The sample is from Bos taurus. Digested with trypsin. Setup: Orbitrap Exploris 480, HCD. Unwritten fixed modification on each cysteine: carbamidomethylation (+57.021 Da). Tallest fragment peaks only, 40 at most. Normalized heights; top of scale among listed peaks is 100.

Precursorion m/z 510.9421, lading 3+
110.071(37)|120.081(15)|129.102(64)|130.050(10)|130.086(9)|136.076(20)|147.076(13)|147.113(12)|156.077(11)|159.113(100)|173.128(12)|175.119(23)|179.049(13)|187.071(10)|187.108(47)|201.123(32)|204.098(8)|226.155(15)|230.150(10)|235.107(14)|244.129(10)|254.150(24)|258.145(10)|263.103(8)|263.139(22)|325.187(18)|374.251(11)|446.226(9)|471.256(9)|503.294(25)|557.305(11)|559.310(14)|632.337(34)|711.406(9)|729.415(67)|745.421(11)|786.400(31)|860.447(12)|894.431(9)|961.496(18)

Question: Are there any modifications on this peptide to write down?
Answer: No modification to report.

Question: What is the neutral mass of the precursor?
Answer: It comes to 1529.804 Da, via (m/z − 1.00728) × 3.

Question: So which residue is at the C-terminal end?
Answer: Arginine (R).

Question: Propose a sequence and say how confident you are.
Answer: KGPSTVTDLEEAKR
Match probability: 99%
Competing matches: none found

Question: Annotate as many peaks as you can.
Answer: 175.119 y1 +R, 374.251 y3 +AK, 503.294 y4 +E, 632.337 y5 +E, 745.421 y6 +L, 860.447 y7 +D, 961.496 y8 +T, 471.256 b5, 786.400 b8 +VTD

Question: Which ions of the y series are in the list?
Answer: y1, y3, y4, y5, y6, y7 and y8.

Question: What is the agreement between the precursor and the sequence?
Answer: The computed m/z is 510.9423; the error is therefore -0.3 ppm.

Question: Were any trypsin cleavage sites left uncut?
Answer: 2, on the C-terminal side of K1 and K13.

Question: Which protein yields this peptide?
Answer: AP-2 complex subunit alpha-2 (AP2A2, Q0VCK5), residues 620 to 633.